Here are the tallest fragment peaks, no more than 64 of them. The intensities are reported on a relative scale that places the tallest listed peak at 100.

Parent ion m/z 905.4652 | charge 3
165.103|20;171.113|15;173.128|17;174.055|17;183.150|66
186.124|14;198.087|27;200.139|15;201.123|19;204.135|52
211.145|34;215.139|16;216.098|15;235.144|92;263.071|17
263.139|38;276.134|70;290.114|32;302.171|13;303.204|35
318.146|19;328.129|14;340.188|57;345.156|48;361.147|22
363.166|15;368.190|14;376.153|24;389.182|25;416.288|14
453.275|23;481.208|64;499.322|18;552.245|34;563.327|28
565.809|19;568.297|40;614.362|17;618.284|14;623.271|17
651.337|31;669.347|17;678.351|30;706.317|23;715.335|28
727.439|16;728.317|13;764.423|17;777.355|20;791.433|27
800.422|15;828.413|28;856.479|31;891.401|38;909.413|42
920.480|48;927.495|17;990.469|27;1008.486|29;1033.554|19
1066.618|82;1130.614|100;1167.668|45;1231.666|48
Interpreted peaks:
mz,ion
173.128,internal SI-CO
183.150,internal PI-CO
186.124,y2-H2O
198.087,internal QS-H2O
201.123,internal SI
204.135,y2
211.145,internal PI
215.139,internal IT
216.098,internal QS
235.144,a2
263.071,internal DM[Oxidation]
263.139,b2
276.134,internal FQ
290.114,internal W[Dioxidation]A
302.171,internal SIT
303.204,y3
318.146,internal VW[Dioxidation]
340.188,internal PIE
345.156,internal FQS-H2O
363.166,internal FQS
376.153,internal IDM[Oxidation]
389.182,internal VW[Dioxidation]A
416.288,y4
453.275,internal PIEI
481.208,b3
499.322,y5-CH4SO
552.245,b4
563.327,y5
565.809,y10++
568.297,internal PIEID
678.351,y6
706.317,b6-H2O
715.335,internal PIEIDM[Oxidation]
727.439,y7-CH4SO
777.355,b7-H2O
791.433,y7
856.479,y8-CH4SO
891.401,b9-H2O
909.413,b9
920.480,y8
990.469,b10-H2O
1008.486,b10
1033.554,y9
1066.618,y10-CH4SO
1130.614,y10
1167.668,y11-CH4SO
1231.666,y11
Top hit: YVW[Dioxidation]AATAGGVFQSITPIEIDM[Oxidation]IVGK
Match confidence: 0.90
Monoisotopic mass: 2713.3673 Da; Intensity explained: 84%; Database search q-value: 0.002; Taxon: Homo sapiens

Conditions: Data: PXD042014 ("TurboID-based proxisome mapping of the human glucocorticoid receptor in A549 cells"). Sample organism: Homo sapiens. Sample details: strain: A549; material: cells; extract: streptavidin pull-down of biotinylated proteins. Digestion protease: trypsin. The peptide ions were fragmented by HCD; the mass spectrometer was Q Exactive HF.